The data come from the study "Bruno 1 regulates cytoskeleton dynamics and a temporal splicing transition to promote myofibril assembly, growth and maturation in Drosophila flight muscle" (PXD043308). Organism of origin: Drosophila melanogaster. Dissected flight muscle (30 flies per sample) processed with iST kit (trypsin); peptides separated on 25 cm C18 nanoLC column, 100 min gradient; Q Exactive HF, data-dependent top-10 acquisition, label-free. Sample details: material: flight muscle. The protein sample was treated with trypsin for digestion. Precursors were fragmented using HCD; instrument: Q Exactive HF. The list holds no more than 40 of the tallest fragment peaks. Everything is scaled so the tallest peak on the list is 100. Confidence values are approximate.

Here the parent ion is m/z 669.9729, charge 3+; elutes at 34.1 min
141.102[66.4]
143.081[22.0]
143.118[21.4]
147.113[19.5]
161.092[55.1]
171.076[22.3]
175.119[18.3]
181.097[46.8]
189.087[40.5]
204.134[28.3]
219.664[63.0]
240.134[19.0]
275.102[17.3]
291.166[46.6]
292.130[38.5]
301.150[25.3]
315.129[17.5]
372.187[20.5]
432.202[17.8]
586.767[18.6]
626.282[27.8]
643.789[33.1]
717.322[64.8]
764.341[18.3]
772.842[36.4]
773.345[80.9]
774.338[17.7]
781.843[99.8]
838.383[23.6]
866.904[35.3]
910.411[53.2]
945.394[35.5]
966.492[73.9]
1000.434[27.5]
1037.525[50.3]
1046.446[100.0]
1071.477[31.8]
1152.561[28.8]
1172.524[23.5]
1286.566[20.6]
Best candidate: TSSGIEFNTAGH(cam)SNQESGK
Certainty: 0.50
Next best: TSSGIEFNTAGHSNQE(cam)SGK, probability 0.20
Localization is not certain.
Fragment annotation (top candidate): 147.113 -> y1 | 204.134 -> y2 | 291.166 -> y3 | 1000.434 -> y9 | 1071.477 -> y10 | 1172.524 -> y11 | 586.767 -> y11(2+) | 1286.566 -> y12 | 643.789 -> y12(2+) | 717.322 -> y13(2+) | 781.843 -> y14(2+) | 838.383 -> y15(2+) | 866.904 -> y16(2+) | 910.411 -> y17(2+) | 189.087 -> b2 | 772.842 -> y14-18(2+) | 171.076 -> b2-18 | 315.129 -> b4-18 | 161.092 -> a2